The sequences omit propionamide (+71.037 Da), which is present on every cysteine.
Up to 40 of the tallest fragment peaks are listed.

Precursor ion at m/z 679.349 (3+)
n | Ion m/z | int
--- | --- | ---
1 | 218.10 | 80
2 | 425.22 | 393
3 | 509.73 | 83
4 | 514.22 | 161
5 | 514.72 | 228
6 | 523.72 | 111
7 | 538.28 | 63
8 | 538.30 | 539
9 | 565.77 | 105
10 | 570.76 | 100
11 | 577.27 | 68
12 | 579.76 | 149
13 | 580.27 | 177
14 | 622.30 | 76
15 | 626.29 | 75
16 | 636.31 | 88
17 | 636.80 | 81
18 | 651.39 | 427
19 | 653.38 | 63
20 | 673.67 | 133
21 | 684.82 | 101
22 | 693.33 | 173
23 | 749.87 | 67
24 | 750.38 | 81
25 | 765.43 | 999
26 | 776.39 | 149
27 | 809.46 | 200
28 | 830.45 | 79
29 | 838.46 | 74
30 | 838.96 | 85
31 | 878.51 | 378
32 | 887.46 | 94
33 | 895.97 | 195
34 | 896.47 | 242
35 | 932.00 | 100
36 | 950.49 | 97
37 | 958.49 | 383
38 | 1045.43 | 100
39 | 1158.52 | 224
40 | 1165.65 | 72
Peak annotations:
| m/z | ion |
|---|---|
| 425.22 | y3 +SYR |
| 538.30 | y4 +I |
| 651.39 | y5 +L |
| 765.43 | y6 +N |
| 878.51 | y7 +L |
| 1165.65 | y10 +SSL |
| 838.46 | y14^2+ |
| 895.97 | y15^2+ +D |
| 1045.43 | b9 |
| 1158.52 | b10 +L |
| 579.76 | b10^2+ |
| 636.31 | b11^2+ +L |
| 693.33 | b12^2+ +N |
| 749.87 | b13^2+ +L |
| 887.46 | y15-NH3^2+ |
| 514.22 | b9-H2O^2+ |
| 514.72 | b9-NH3^2+ |
| 570.76 | b10-H2O^2+ |
| 684.82 | b12-NH3^2+ |
| 218.10 | a2 |
| 673.67 | p-NH3^3+ |
| 580.27 | b10^2+ isotope |
| 838.96 | y14^2+ isotope |
| 896.47 | y15^2+ isotope |
Peptide: CADQRPESSLLNLISYR
P(correct): 99%
Mods: only the fixed ones; Elemental formula: C86H142N26O29S; Observed mass: 2035.025 Da; Order not shown by the fragments: C1-A2, Q4-E7, S15-R17

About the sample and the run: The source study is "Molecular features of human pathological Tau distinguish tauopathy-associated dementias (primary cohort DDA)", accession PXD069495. Organism: Homo sapiens. Conditions of this sample: material: cerebral cortex; clinical group: chronic traumatic encephalopathy; extract: sarkosyl-insoluble fraction. Proteins were proteolysed with trypsin. Tandem mass spectra were obtained on timsTOF Pro.